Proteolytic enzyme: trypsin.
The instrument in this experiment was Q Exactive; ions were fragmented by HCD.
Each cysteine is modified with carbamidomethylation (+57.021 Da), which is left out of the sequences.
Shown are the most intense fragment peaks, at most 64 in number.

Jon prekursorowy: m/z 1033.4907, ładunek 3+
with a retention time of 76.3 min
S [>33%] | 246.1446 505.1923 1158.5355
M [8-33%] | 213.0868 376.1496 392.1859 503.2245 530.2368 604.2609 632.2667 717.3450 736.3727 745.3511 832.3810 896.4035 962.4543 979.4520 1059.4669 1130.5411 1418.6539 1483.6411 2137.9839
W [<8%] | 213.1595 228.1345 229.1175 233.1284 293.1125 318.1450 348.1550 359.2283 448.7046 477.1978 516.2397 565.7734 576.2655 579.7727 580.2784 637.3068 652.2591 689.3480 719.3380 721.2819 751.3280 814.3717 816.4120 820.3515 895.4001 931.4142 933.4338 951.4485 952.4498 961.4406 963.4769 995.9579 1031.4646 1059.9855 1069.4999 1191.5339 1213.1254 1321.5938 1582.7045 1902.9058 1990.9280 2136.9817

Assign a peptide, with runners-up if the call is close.
VQQSHGVCYVPYGGQELSFPDYEVLVQ
Chance of being right: 0.99

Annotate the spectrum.
1158.5355 -> b10 | 246.1446 -> y2 | 505.1923 -> internal-PDYE | 1059.4669 -> b9 | 604.2609 -> internal-PDYEV | 632.2667 -> internal-PYGGQE | 717.3450 -> internal-PDYEVL | 736.3727 -> b7 | 503.2245 -> internal-PYGGQ | 896.4035 -> b8 | 376.1496 -> internal-PDY | 530.2368 -> b9^2 | 2137.9839 -> b19+i | 213.0868 -> internal-PD | 1130.5411 -> a10 | 1418.6539 -> b12 | 580.2784 -> b5 | 2136.9817 -> b19 | 359.2283 -> y3 | 895.4001 -> b16^2 | 293.1125 -> internal-YE | 448.7046 -> b8^2 | 579.7727 -> b10^2 | 229.1175 -> y2-NH3 | 213.1595 -> internal-VL | 318.1450 -> internal-PYG | 637.3068 -> b6 | 228.1345 -> b2 | 1059.9855 -> b19-H2O^2

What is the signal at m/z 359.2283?
mz=359.2283; ion=y3; description=the last 3 residues (LVQ), charge 1+

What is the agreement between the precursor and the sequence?
m/z (calc) = 1033.4903; error = +0.4 ppm.

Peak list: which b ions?
b2, b5, b6, b7, b8, b9, b10, b12, b16 and b19.

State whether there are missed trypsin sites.
It has none.